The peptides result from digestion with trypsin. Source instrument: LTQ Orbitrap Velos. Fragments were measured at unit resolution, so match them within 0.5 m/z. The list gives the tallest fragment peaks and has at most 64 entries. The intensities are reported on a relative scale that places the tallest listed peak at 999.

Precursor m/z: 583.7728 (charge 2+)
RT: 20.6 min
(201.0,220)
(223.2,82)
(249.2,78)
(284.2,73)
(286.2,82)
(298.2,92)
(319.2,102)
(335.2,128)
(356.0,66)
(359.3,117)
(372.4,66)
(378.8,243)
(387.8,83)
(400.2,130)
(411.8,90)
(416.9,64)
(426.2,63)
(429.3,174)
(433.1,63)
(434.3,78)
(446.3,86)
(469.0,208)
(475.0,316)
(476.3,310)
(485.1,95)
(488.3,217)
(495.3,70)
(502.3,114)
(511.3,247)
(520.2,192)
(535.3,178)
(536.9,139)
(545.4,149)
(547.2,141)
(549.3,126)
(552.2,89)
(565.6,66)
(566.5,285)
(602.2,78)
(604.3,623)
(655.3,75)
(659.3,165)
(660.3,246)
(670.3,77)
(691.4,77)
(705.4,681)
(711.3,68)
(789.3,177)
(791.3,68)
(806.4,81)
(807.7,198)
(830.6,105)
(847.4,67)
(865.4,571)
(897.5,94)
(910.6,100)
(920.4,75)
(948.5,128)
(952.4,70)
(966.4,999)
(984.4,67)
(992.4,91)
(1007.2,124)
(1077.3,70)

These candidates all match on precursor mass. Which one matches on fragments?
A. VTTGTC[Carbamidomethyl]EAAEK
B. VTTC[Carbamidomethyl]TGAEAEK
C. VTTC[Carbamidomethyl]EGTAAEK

It's B: VTTC[Carbamidomethyl]TGAEAEK.

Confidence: confident, 99%
Peaks accounted for:
mz,ion
476.3,y4
547.2,y5
604.3,y6
705.4,y7
865.4,y8
433.1,y8++
966.4,y9
201.0,b2
691.4,b7
847.4,y8-H2O
948.5,y9-H2O
284.2,b3-H2O
602.2,b6-H2O
434.3,a4
535.3,a5
992.4,a10